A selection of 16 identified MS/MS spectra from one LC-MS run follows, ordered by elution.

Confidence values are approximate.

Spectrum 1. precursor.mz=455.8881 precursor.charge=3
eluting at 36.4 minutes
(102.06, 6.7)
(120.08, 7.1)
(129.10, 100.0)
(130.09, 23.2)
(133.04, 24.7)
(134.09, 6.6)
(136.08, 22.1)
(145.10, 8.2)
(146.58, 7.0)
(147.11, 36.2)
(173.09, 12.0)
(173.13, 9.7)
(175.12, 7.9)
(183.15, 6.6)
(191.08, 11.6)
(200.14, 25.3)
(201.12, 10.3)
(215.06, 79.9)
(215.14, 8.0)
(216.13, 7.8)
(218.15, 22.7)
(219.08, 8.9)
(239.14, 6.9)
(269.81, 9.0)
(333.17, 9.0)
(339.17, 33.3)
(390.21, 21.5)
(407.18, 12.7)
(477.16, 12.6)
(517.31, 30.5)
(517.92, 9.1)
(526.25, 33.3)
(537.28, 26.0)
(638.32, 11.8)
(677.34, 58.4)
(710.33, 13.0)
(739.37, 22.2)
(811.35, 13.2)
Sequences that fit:
1. M[Oxidation]AEELVC[Carbamidomethyl]GANKK 0.90
Modifications: oxidation on M1 and carbamidomethylation on C7 | Chemical formula: C55H96N16O20S2 | Calculated monoisotopic mass: 1364.6428 Da | Measured neutral mass: 1364.642 Da
Ion assignments: 129.10 -> y1-H2O, 677.34 -> y6, 147.11 -> y1, 339.17 -> y6++, 526.25 -> b5-CH4SO, 517.31 -> y5, 133.04 -> immonium C(cam), 130.09 -> y1-NH3, 477.16 -> b4, 191.08 -> a2, 219.08 -> b2, 102.06 -> immonium E

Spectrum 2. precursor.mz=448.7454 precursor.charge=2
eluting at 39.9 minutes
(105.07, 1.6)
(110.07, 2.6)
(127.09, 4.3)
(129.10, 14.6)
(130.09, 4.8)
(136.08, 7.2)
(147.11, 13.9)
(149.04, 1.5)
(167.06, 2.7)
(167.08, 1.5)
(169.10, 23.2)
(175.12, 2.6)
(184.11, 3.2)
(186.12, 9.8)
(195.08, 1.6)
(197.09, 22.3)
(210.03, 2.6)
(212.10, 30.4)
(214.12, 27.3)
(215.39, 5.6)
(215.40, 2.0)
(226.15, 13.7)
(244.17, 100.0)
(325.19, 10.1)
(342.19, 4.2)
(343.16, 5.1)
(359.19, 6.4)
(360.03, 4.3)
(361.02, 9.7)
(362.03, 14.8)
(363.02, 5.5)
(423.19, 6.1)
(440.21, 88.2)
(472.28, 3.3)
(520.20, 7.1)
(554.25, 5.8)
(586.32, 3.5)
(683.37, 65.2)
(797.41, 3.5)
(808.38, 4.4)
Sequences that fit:
1. VNPNIDPK 0.99
Modifications: none | Chemical formula: C39H65N11O13 | Calculated monoisotopic mass: 895.4763 Da | Measured neutral mass: 895.476 Da
Ion assignments: 244.17 -> y2, 440.21 -> int. PNID, 683.37 -> y6, 212.10 -> int. NP, 214.12 -> b2, 197.09 -> b2-NH3, 129.10 -> y1-H2O, 147.11 -> y1, 226.15 -> y2-H2O, 325.19 -> int. PNI, 186.12 -> a2, 359.19 -> y3, 343.16 -> int. NID, 130.09 -> y1-NH3, 342.19 -> y6++, 797.41 -> y7, 586.32 -> y5, 472.28 -> y4, 184.11 -> int. NP-CO

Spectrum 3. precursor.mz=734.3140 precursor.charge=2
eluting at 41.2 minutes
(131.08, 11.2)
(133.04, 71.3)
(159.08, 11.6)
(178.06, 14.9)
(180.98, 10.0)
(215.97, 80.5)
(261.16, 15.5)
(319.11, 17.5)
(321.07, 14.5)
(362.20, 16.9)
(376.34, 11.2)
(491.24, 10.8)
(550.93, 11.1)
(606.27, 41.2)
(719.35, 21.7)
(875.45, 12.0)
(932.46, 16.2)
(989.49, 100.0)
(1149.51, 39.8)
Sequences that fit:
1. SAC[Carbamidomethyl]C[Carbamidomethyl]GGGVIDETNK 0.99
Modifications: carbamidomethylation on C3 and carbamidomethylation on C4 | Chemical formula: C56H94N18O24S2 | Calculated monoisotopic mass: 1466.6130 Da | Measured neutral mass: 1466.613 Da
Ion assignments: 989.49 -> y10, 133.04 -> immonium C(cam), 606.27 -> y5, 1149.51 -> y11, 719.35 -> y6, 319.11 -> b3, 362.20 -> y3, 932.46 -> y9, 261.16 -> y2, 321.07 -> int. C[Carbamidomethyl]C[Carbamidomethyl], 875.45 -> y8, 159.08 -> b2, 131.08 -> a2, 491.24 -> y4

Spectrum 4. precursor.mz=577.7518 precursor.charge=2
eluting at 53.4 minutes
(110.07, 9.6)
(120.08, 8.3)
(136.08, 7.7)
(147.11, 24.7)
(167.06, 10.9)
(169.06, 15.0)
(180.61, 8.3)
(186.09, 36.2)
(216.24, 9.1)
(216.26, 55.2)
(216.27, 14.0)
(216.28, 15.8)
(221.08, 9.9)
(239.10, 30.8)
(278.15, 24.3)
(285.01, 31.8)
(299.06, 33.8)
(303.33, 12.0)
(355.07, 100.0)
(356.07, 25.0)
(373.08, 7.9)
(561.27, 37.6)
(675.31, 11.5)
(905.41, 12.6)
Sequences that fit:
1. GQFM[Oxidation]NPADMK 0.99
Modifications: oxidation on M4 | Chemical formula: C48H75N13O16S2 | Calculated monoisotopic mass: 1153.4896 Da | Measured neutral mass: 1153.489 Da
Ion assignments: 561.27 -> y5, 186.09 -> b2, 147.11 -> y1, 278.15 -> y2, 169.06 -> b2-NH3, 905.41 -> y8-CH4SO, 675.31 -> y6, 120.08 -> immonium F

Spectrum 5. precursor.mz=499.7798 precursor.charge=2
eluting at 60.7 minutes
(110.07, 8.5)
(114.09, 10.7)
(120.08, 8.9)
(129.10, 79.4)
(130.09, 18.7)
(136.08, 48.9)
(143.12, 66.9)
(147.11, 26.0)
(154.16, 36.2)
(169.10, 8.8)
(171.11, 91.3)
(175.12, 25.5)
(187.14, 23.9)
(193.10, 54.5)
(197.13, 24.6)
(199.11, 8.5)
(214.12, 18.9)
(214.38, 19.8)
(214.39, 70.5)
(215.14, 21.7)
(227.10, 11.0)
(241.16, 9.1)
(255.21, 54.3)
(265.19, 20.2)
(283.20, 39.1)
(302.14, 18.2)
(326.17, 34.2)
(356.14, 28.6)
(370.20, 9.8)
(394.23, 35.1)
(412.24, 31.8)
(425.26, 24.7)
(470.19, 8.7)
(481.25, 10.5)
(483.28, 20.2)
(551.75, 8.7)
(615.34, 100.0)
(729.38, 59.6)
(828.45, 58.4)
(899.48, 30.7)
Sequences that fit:
1. VAVNPEELK 0.99
Modifications: none | Chemical formula: C44H75N11O15 | Calculated monoisotopic mass: 997.5444 Da | Measured neutral mass: 997.545 Da
Ion assignments: 615.34 -> y5, 171.11 -> b2, 129.10 -> y1-H2O, 143.12 -> a2, 729.38 -> y6, 828.45 -> y7, 899.48 -> y8, 356.14 -> int. PEE, 147.11 -> y1, 130.09 -> y1-NH3, 470.19 -> int. NPEE

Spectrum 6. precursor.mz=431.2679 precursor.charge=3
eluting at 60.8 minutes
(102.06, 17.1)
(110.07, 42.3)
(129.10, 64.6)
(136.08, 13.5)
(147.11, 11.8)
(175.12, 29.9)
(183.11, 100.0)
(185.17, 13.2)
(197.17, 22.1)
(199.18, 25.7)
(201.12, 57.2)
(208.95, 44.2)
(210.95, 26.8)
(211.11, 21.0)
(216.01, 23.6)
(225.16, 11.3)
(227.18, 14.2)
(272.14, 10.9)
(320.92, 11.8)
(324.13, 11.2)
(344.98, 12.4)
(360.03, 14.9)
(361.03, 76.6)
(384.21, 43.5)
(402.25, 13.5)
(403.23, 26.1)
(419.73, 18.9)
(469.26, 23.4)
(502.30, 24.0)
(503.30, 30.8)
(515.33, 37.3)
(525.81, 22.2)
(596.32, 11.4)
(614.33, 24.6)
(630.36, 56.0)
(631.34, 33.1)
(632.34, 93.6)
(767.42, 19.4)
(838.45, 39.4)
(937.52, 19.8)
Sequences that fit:
1. KIIVAHDLINR 0.99
Modifications: none | Chemical formula: C58H102N18O15 | Calculated monoisotopic mass: 1290.7772 Da | Measured neutral mass: 1290.782 Da
Ion assignments: 630.36 -> y5, 384.21 -> y6++, 110.07 -> immonium H, 838.45 -> y7, 515.33 -> y4, 175.12 -> y1, 469.26 -> y8++, 525.81 -> y9++, 937.52 -> y8, 767.42 -> y6, 419.73 -> y7++, 402.25 -> y3, 225.16 -> b2-NH3, 324.13 -> int. AHD, 272.14 -> y2-NH3

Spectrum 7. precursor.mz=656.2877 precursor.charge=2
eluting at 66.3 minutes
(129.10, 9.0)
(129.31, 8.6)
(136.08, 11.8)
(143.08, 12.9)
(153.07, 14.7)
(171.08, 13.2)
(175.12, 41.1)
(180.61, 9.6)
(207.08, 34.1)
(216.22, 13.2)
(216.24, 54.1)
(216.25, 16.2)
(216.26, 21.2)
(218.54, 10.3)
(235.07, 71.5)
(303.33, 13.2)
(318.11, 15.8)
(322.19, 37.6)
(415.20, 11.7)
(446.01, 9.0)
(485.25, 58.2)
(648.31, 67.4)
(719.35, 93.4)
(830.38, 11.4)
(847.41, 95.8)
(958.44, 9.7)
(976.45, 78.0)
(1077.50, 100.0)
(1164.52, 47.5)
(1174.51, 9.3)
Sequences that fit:
1. M[Oxidation]STEQAYYFR 0.99
Modifications: oxidation on M1 | Chemical formula: C58H82N14O19S | Calculated monoisotopic mass: 1310.5601 Da | Measured neutral mass: 1310.561 Da
Ion assignments: 1077.50 -> y8, 847.41 -> y6, 719.35 -> y5, 976.45 -> y7, 235.07 -> b2, 648.31 -> y4, 485.25 -> y3, 1164.52 -> y9, 175.12 -> y1, 322.19 -> y2, 207.08 -> a2, 318.11 -> b3-H2O, 171.08 -> b2-CH4SO, 136.08 -> immonium Y, 830.38 -> y6-NH3, 958.44 -> y7-H2O

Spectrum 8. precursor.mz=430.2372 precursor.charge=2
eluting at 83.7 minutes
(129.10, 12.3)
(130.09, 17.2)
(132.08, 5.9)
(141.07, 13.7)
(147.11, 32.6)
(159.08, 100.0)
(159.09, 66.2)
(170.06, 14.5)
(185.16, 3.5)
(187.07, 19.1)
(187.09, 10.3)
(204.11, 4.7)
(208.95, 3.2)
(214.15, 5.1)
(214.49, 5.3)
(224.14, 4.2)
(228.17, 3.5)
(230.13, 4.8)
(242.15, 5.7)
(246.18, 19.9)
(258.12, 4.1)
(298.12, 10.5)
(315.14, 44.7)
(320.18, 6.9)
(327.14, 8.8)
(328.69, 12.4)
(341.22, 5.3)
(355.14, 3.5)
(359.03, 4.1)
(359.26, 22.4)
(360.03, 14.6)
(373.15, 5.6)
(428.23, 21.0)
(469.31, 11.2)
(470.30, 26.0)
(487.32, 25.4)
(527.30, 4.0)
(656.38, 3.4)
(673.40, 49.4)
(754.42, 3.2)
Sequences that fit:
1. DAWQIVK 0.99
Modifications: none | Chemical formula: C40H62N10O11 | Calculated monoisotopic mass: 858.4600 Da | Measured neutral mass: 858.460 Da
Ion assignments: 159.08 -> a2, 159.09 -> immonium W, 673.40 -> y5, 315.14 -> int. WQ, 147.11 -> y1, 470.30 -> y4-NH3, 487.32 -> y4, 359.26 -> y3, 428.23 -> int. WQI, 246.18 -> y2, 187.07 -> b2, 130.09 -> y1-NH3, 328.69 -> y5-NH3++, 129.10 -> y1-H2O, 469.31 -> y4-H2O, 242.15 -> int. QI, 373.15 -> b3, 341.22 -> int. QIV, 214.15 -> int. QI-CO, 230.13 -> int. AW-CO, 258.12 -> int. AW, 527.30 -> int. WQIV, 228.17 -> y2-H2O, 355.14 -> b3-H2O, 656.38 -> y5-NH3

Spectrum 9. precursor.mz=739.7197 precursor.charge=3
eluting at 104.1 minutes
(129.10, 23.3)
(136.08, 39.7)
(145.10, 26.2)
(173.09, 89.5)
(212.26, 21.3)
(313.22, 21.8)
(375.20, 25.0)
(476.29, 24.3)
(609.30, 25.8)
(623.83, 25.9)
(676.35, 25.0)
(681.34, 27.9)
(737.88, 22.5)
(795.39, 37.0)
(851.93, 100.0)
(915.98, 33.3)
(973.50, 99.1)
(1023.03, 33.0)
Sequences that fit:
1. TAVDKIDIDRPNWNYVAAR 0.90
Modifications: none | Chemical formula: C98H153N29O30 | Calculated monoisotopic mass: 2216.1338 Da | Measured neutral mass: 2216.137 Da
Ion assignments: 851.93 -> y14++, 973.50 -> y16++, 173.09 -> b2, 136.08 -> immonium Y, 795.39 -> y13++, 915.98 -> y15++, 1023.03 -> y17++, 681.34 -> y11++, 145.10 -> a2, 623.83 -> y10++, 737.88 -> y12++

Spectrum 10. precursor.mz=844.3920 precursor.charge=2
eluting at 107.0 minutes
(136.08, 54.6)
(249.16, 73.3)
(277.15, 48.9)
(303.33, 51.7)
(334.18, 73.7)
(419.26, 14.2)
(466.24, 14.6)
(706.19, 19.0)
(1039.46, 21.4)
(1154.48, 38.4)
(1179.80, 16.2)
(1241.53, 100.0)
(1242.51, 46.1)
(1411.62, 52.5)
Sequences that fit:
1. YLGISDANMQEGSFR 0.90
Modifications: none | Chemical formula: C72H110N20O25S | Calculated monoisotopic mass: 1686.7672 Da | Measured neutral mass: 1686.769 Da
Ion assignments: 1241.53 -> y11, 334.18 -> b3, 249.16 -> a2, 136.08 -> immonium Y, 1411.62 -> y13, 277.15 -> b2, 1154.48 -> y10, 1039.46 -> y9, 466.24 -> y4

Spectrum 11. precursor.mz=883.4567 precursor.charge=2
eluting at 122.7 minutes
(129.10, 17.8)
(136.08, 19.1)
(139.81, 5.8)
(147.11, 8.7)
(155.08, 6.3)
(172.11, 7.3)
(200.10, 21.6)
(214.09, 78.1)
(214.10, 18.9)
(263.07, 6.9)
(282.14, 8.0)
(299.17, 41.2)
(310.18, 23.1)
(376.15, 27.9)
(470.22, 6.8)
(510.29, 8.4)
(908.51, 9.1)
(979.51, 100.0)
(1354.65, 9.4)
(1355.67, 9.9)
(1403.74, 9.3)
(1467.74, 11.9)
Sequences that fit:
1. QAVLDM[Oxidation]IPGDTVSIYK 0.90
Modifications: oxidation on M6 | Chemical formula: C78H128N18O26S | Calculated monoisotopic mass: 1764.8968 Da | Measured neutral mass: 1764.899 Da
Ion assignments: 979.51 -> y9, 299.17 -> b3, 376.15 -> int. LDM[Oxidation], 310.18 -> y2, 200.10 -> b2, 136.08 -> immonium Y, 129.10 -> y1-H2O, 1467.74 -> y13, 1355.67 -> y12 iso1, 1354.65 -> y12, 1403.74 -> y13-CH4SO, 147.11 -> y1, 510.29 -> y4, 282.14 -> b3-NH3, 172.11 -> a2, 263.07 -> int. DM[Oxidation], 155.08 -> int. PG

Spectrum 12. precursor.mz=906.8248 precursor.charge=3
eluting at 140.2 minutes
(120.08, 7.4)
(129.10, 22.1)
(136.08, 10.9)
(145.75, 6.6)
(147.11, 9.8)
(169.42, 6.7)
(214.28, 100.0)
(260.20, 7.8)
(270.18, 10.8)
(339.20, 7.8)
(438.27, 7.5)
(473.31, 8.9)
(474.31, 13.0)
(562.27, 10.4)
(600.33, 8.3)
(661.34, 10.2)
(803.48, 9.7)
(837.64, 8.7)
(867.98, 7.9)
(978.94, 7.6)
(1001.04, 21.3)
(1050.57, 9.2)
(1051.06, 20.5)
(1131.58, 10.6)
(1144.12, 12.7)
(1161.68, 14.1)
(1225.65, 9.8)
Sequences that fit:
1. VGIYSVVHEFPESITEKELLSTIK 0.90
Modifications: none | Chemical formula: C125H200N28O39 | Calculated monoisotopic mass: 2717.4527 Da | Measured neutral mass: 2717.453 Da
Ion assignments: 129.10 -> a2, 1001.04 -> y17++, 1161.68 -> y10, 136.08 -> immonium Y, 270.18 -> b3, 1131.58 -> b10, 147.11 -> y1, 803.48 -> y7, 1050.57 -> y18++, 867.98 -> y15++, 260.20 -> y2, 120.08 -> immonium F

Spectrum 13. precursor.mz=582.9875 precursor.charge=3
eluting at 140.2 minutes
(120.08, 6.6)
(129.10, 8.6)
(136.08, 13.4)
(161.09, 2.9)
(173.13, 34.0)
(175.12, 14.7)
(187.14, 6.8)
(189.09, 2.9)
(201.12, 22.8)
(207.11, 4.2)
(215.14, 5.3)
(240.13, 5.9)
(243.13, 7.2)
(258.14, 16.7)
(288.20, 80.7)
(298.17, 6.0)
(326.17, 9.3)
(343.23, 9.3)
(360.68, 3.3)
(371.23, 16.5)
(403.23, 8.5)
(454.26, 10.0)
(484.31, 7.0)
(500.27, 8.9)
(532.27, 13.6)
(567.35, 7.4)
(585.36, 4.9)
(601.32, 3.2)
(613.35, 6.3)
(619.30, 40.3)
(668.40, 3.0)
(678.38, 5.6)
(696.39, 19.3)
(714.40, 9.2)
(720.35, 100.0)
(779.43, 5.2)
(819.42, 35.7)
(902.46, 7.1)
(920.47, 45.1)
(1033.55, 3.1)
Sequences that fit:
1. ISGLLETITVTSEDIR 0.99
Modifications: none | Chemical formula: C75H131N19O28 | Calculated monoisotopic mass: 1745.9411 Da | Measured neutral mass: 1745.941 Da
Ion assignments: 720.35 -> y6, 288.20 -> y2, 920.47 -> y8, 619.30 -> y5, 819.42 -> y7, 173.13 -> a2, 201.12 -> b2, 696.39 -> b7-H2O, 258.14 -> b3, 371.23 -> b4, 175.12 -> y1, 532.27 -> y4, 343.23 -> a4, 714.40 -> b7, 403.23 -> y3, 243.13 -> int. LE, 902.46 -> y8-H2O, 484.31 -> b5, 187.14 -> int. TI-CO, 613.35 -> b6, 240.13 -> b3-H2O, 215.14 -> int. TI, 585.36 -> a6, 360.68 -> y6++, 1033.55 -> y9, 189.09 -> int. TS, 161.09 -> int. TS-CO

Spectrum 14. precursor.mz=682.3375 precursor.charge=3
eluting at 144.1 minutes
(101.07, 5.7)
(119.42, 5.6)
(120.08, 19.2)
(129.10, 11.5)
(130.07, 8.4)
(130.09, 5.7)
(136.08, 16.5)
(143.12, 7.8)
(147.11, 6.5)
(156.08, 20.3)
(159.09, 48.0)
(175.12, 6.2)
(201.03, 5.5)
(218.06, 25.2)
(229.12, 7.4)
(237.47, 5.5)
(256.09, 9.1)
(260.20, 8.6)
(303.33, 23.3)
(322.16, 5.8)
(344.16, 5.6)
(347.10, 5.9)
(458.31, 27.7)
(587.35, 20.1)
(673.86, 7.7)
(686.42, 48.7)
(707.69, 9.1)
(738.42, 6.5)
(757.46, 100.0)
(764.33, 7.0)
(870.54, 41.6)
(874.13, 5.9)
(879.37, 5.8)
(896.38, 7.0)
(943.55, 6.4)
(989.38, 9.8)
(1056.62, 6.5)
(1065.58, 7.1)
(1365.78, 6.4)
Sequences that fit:
1. GC[Carbamidomethyl]EPVM[Oxidation]ANNWLAVELLGR 0.99
Modifications: carbamidomethylation on C2 and oxidation on M6 | Chemical formula: C88H141N25O27S2 | Calculated monoisotopic mass: 2043.9870 Da | Measured neutral mass: 2043.991 Da
Ion assignments: 757.46 -> y7, 686.42 -> y6, 159.09 -> immonium W, 870.54 -> y8, 458.31 -> y4, 218.06 -> b2, 587.35 -> y5, 989.38 -> b9, 229.12 -> int. VE, 1056.62 -> y9, 175.12 -> y1, 347.10 -> b3, 344.16 -> int. PVM[Oxidation]

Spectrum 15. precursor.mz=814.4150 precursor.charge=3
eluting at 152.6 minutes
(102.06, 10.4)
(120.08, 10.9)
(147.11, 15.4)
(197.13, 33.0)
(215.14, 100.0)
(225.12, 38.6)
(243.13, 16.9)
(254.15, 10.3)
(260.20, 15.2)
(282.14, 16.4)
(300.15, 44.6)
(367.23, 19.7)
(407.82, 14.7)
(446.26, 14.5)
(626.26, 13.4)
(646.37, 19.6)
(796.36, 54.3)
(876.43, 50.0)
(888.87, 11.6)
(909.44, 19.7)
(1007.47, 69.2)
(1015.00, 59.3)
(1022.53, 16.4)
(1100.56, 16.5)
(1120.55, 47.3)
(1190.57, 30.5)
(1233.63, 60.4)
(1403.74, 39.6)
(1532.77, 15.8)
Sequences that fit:
1. EIGLPDFHEGIIIMDDSLGELK 0.99
Modifications: none | Chemical formula: C109H173N25O36S | Calculated monoisotopic mass: 2440.2196 Da | Measured neutral mass: 2440.223 Da
Ion assignments: 215.14 -> a2, 1007.47 -> y9, 1233.63 -> y11, 1015.00 -> y18++, 876.43 -> y8, 1120.55 -> y10, 300.15 -> b3, 1403.74 -> y13, 225.12 -> b2-H2O, 1190.57 -> b11-H2O, 909.44 -> b8, 646.37 -> y6, 243.13 -> b2, 282.14 -> b3-H2O, 1532.77 -> y14, 147.11 -> y1, 260.20 -> y2, 446.26 -> y4, 626.26 -> int. PDFHE, 120.08 -> immonium F, 102.06 -> a1

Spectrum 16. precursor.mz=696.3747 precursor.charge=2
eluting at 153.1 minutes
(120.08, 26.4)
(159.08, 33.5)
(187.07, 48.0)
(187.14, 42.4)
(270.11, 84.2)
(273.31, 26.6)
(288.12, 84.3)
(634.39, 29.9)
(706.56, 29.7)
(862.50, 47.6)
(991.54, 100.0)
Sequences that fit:
1. DATLEDILQFVK 0.90
Modifications: none | Chemical formula: C63H102N14O21 | Calculated monoisotopic mass: 1390.7344 Da | Measured neutral mass: 1390.735 Da
Ion assignments: 991.54 -> y8, 288.12 -> b3, 270.11 -> b3-H2O, 187.07 -> b2, 862.50 -> y7, 159.08 -> a2, 634.39 -> y5, 120.08 -> immonium F

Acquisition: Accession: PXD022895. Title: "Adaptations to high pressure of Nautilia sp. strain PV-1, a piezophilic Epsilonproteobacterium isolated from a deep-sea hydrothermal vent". The sample analysed here came from Nautilia sp. PV-1. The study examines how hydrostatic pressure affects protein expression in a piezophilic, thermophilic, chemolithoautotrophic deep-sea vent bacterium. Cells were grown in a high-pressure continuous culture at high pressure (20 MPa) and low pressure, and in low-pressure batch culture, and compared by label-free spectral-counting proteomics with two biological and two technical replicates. Sample conditions: strain: PV-1; material: cells; genome: NZ_CP026530. The digesting enzyme was trypsin. Data were collected on Q Exactive HF.